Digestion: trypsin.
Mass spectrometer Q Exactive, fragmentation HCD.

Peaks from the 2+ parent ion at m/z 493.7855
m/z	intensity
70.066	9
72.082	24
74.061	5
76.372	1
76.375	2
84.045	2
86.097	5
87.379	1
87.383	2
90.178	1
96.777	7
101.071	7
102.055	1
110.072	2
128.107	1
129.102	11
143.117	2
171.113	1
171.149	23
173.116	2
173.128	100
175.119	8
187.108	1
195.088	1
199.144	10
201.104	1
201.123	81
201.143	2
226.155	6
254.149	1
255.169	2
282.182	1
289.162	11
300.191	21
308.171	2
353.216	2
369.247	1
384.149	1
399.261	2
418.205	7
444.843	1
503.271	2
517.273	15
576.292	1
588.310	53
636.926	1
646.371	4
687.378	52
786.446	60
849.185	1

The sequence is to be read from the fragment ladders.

For precursor m/z 493.7855 and charge 2+: neutral mass 985.556 Da.

Stepping through the y ions from the C-terminus, beginning from water plus a proton (19.018):
y1 175.119: +156.101 = R
y2 289.162: +114.043 = N
y3 418.205: +129.043 = E
y4 517.273: +99.068 = V
y5 588.310: +71.037 = A
y6 687.378: +99.068 = V
y7 786.446: +99.068 = V
The last y ion falls 200.12 short of MH+, which corresponds to possibly L/I + S, or T + V

Reading the b ions from the N-terminus, with a proton (1.007) as the start:
b2 201.123: +200.116 = possibly L/I + S, or T + V
b3 300.191: +99.068 = V
b4 399.261: +99.070 = V

Result: <200.116>VVAVENR, incomplete where a mass is shown.

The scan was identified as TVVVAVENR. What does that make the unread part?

200.116 = TV (calculated 200.116)
Its calculated mass is 985.556 Da, and the precursor gives 985.556.

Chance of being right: 0.99
Peak labels:
V immonium 72.082
a1 74.061
E-H2O immonium 84.045
E immonium 102.055
int. VA-CO 143.117
int. VA 171.113
int. VV-CO 171.149
a2 173.128
y1 175.119
int. VV 199.144
b2 201.123
b3-H2O 282.182
y2 289.162
b3 300.191
int. VVVA 369.247
b4 399.261
y3 418.205
y4 517.273
y5 588.310
y6 687.378
y7 786.446